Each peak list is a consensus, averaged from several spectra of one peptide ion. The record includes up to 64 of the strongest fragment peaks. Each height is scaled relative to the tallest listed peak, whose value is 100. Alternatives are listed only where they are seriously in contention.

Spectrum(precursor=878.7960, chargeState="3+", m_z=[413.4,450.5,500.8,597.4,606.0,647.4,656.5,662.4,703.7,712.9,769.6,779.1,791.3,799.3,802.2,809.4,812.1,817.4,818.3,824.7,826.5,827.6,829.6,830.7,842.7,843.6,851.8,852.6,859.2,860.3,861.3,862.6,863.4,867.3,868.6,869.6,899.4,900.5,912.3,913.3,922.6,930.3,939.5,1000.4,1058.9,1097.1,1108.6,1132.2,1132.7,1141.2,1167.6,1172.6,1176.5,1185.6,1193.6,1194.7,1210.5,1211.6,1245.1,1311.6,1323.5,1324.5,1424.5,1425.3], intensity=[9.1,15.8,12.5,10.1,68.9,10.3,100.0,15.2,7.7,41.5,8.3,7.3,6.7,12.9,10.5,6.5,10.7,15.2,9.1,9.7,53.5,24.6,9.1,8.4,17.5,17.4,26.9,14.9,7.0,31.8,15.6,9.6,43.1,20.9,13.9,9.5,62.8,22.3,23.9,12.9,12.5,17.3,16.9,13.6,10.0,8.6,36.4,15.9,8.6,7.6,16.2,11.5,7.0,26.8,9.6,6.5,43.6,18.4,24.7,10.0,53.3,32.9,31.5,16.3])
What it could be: {"LVIDDIDNQALITPLTPEQNQQR": "high"}
Chemical formula: C113H188N32O40
Calculated monoisotopic mass: 2633.3661 Da
Matched intensity: 42%
Bonds covered: 6 of 22
Source protein: Bacteriophage adsorption protein A (nfrA, P31600)
Stretches of unproven order: L1-A10, T13-L15, E18-R23
Assignments: 802.2 [y6], 899.4 [y7], 1000.4 [y8], 500.8 [y8²⁺], 1311.6 [y11], 656.5 [y11²⁺], 769.6 [y13²⁺], 606.0 [b11²⁺], 1323.5 [b12], 662.4 [b12²⁺], 859.2 [b16-H2O²⁺], 712.9 [y12²⁺ or b13²⁺], 868.6 [b16²⁺ or y15²⁺], 1210.5 [y10 or b11], 1424.5 [y12 or b13], 900.5 [y7 isotope], 1324.5 [b12 isotope]

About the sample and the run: The sample was prepared from Escherichia coli. How were the ions fragmented? By CID. MS2 resolution: low (0.5 m/z tolerance).